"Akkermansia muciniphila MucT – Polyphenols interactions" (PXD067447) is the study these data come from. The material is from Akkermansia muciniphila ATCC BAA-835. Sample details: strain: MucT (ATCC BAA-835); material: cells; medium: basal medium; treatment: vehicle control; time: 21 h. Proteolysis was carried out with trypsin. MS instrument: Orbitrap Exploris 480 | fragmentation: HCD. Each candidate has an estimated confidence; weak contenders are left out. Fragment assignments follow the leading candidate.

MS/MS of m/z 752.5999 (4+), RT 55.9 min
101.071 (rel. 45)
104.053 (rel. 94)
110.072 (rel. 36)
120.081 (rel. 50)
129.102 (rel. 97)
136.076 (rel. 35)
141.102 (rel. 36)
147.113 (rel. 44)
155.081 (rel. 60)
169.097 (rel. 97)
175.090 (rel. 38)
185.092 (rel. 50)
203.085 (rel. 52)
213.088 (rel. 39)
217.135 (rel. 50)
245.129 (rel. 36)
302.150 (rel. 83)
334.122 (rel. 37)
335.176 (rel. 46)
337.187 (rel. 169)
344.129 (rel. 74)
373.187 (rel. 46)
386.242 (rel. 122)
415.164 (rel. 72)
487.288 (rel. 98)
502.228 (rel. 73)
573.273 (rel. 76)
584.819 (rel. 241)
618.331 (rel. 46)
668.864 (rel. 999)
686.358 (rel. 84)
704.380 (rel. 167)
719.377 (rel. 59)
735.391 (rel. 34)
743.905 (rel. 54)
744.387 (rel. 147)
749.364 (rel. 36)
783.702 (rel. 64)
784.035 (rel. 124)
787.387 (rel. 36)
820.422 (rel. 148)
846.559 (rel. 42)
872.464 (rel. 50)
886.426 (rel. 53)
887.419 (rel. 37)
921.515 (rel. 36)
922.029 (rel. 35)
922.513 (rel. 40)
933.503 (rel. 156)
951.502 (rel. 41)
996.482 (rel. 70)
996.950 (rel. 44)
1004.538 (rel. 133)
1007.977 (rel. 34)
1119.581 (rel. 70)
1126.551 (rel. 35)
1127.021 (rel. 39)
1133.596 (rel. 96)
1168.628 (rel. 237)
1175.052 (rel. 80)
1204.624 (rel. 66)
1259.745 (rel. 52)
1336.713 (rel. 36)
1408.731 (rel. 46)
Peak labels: 147.113 (y(1) +K), 335.176 (y(3) +MG), 749.364 (y(6) +WLD), 886.426 (y(7) +H), 1175.052 (y(19)^2), 783.702 (y(19)^3), 213.088 (b(2) +DP), 344.129 (b(3) +M), 415.164 (b(4) +A), 129.102 (y(1)-H2O), 996.482 (y(8)-H2O), 185.092 (a(2)), 101.071 (immonium Q), 104.053 (immonium M), 110.072 (immonium H), 120.081 (immonium F), 136.076 (immonium Y), 784.035 (y(19)^3 M+1)
Putative peptide: DPMAMLPFIGYHVGDYWQHWLDMGK
Est. probability: 90%
Mods: none
Chemical formula: C141H195N33O35S3
Precursor mass error: +1.6 ppm
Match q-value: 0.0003